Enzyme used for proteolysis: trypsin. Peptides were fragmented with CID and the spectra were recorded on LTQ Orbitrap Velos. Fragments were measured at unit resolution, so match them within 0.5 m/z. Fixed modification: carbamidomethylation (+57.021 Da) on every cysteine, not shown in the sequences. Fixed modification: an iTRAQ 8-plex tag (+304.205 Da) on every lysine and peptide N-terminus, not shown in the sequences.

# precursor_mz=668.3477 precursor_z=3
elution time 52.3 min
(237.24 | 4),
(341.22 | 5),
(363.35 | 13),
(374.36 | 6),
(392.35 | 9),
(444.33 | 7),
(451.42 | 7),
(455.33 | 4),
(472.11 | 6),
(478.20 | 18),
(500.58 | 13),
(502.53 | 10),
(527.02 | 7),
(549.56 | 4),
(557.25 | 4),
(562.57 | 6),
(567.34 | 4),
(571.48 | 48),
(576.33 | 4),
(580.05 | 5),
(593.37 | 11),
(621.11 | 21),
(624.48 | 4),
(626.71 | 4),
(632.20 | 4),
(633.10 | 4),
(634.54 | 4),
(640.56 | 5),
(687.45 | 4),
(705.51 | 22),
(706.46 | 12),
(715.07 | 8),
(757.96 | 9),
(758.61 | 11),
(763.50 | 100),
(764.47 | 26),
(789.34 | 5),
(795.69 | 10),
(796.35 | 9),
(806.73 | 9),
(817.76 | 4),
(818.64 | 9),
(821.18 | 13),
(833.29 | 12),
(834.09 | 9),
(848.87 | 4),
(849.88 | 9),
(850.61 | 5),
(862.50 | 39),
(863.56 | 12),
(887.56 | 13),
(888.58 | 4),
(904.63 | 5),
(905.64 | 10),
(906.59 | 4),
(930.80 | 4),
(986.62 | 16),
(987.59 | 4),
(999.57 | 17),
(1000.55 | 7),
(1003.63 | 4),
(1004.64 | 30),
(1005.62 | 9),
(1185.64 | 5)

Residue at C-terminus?
Arginine (R).

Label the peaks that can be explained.
363.35 -> y3+, 478.20 -> y4+, 593.37 -> y5+, 706.46 -> y6+, 763.50 -> y7+, 862.50 -> y8+, 999.57 -> y9+, 500.58 -> y9++, 1185.64 -> y11+, 757.96 -> y14++, 806.73 -> y15++, 392.35 -> b1+, 705.51 -> b4+, 818.64 -> b5+, 905.64 -> b6+, 1004.64 -> b7+, 571.48 -> b8++, 621.11 -> b9++, 821.18 -> b13++, 687.45 -> b4-H2O+, 887.56 -> b6-H2O+, 986.62 -> b7-H2O+, 562.57 -> b8-H2O++, 640.56 -> b10-H2O++, 764.47 -> y7+ iso1, 863.56 -> y8+ iso1, 888.58 -> b6-H2O+ iso1, 906.59 -> b6+ iso1, 987.59 -> b7-H2O+ iso1, 1000.55 -> y9+ iso1, 1005.62 -> b7+ iso1

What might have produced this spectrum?
SPSEISVHVGIDDTSR
ID confidence: secure, 99%

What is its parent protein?
Copper-transporting ATPase 1 (Atp7a, P70705, Rattus norvegicus), residues 1422 to 1437.